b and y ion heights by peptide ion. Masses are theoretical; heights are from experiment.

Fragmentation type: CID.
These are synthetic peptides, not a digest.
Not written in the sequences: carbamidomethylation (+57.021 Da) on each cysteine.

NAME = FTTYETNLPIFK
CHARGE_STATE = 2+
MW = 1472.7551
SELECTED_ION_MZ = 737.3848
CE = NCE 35
idx	m/z (Th)	RA	Ion
1	249.123	34	b2
2	294.181	85	y2
3	350.171	11	b3
4	366.226	3	y6^2+
5	407.265	19	y3
6	481.271	4	y8^2+
7	504.318	999	y4
8	513.234	22	b4
9	562.803	19	y9^2+
10	613.327	96	y10^2+
11	617.402	148	y5
12	642.277	62	b5
13	663.851	23	y11^2+
14	731.445	38	y6
15	743.325	5	b6
16	832.493	385	y7
17	857.368	35	b7
18	961.535	355	y8
19	970.452	304	b8
20	1067.504	9	b9
21	1124.599	177	y9
22	1180.589	50	b10
23	1225.646	189	y10
24	1326.694	8	y11
25	1327.657	74	b11

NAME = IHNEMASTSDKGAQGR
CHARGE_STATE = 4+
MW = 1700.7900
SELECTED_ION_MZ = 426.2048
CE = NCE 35
idx	m/z (Th)	RA	Ion
1	175.119	10	y1
2	180.603	7	y3^2+
3	183.100	1	b3^2+
4	216.122	6	y4^2+
5	232.140	14	y2
6	244.465	47	y7^3+
7	244.632	47	y5^2+
8	247.622	21	b4^2+
9	251.150	96	b2
10	273.475	9	y8^3+
11	307.158	151	y9^3+
12	308.680	22	y6^2+
13	313.142	194	b5^2+
14	336.169	563	y10^3+
15	348.660	728	b6^2+
16	359.848	146	y11^3+
17	360.199	146	y3
18	365.193	30	b3
19	366.193	135	y7^2+
20	392.176	269	b7^2+
21	403.528	37	y12^3+
22	405.521	64	b11^3+
23	409.709	916	y8^2+
24	424.528	1	b12^3+
25	431.236	6	y4
26	442.700	142	b8^2+
27	460.233	573	y9^2+
28	484.556	11	y14^3+
29	486.216	116	b9^2+
30	488.258	21	y5
31	490.893	23	b14^3+
32	494.236	345	b4
33	503.749	999	y10^2+
34	509.900	14	b15^3+
35	530.243	829	y15^3+
36	539.268	674	y11^2+
37	604.788	8	y12^2+
38	607.777	10	b11^2+
39	616.353	2	y6
40	625.276	179	b5
41	636.288	23	b12^2+
42	669.309	1	y13^2+
43	671.806	8	b13^2+
44	696.313	230	b6
45	783.345	24	b7

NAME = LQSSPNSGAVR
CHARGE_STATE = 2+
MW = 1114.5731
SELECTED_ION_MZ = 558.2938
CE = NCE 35
idx	m/z (Th)	RA	Ion
1	175.119	14	y1
2	242.150	323	b2
3	245.143	1	y5^2+
4	274.187	19	y2
5	302.164	1	y6^2+
6	329.182	61	b3
7	345.224	8	y3
8	350.690	16	y7^2+
9	394.206	3	y8^2+
10	402.246	20	y4
11	416.214	45	b4
12	437.723	2	y9^2+
13	489.278	18	y5
14	501.752	60	y10^2+
15	513.267	2	b5
16	603.321	10	y6
17	627.310	7	b6
18	700.374	324	y7
19	714.342	5	b7
20	771.363	4	b8
21	787.406	188	y8
22	842.400	10	b9
23	874.438	999	y9
24	941.469	25	b10
25	1002.496	3	y10

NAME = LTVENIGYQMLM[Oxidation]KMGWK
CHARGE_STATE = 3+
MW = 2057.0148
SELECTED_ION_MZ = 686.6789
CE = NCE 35
idx	m/z (Th)	RA	Ion
1	215.139	34	b2
2	261.131	1	y4^2+
3	314.207	6	b3
4	325.178	10	y5^2+
5	333.192	4	y2
6	390.214	5	y3
7	443.250	23	b4
8	455.238	9	y7^2+
9	520.758	9	y8^2+
10	521.254	13	y4
11	557.293	15	b5
12	584.787	7	y9^2+
13	649.349	51	y5
14	666.319	31	y10^2+
15	670.377	31	b6
16	694.830	105	y11^2+
17	727.398	7	b7
18	751.372	65	y12^2+
19	796.384	9	y6
20	808.393	211	y13^2+
21	834.912	2	b14^2+
22	890.462	18	b8
23	909.469	18	y7
24	922.449	999	y15^2+
25	956.462	9	b16^2+
26	972.973	176	y16^2+
27	1018.520	2	b9
28	1040.509	4	y8
29	1149.561	1	b10
30	1168.568	4	y9
31	1262.645	1	b11
32	1388.652	1	y11
33	1409.680	1	b12